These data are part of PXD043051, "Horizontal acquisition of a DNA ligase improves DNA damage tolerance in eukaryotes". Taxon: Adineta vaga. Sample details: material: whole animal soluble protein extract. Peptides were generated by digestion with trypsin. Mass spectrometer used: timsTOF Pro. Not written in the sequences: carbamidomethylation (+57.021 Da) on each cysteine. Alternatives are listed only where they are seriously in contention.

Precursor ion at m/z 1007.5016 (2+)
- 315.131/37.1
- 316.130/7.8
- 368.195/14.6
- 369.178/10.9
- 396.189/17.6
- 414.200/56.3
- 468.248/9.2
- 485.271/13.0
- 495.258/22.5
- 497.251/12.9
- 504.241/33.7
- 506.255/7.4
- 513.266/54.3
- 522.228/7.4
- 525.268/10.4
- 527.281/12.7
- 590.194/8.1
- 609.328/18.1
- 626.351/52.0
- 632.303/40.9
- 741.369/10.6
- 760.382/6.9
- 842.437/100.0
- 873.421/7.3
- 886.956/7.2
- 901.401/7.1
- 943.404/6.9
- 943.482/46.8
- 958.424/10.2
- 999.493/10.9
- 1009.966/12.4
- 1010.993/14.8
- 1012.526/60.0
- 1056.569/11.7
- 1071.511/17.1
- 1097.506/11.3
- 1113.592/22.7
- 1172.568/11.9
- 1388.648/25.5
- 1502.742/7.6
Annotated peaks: none
Putative IDs: no confident match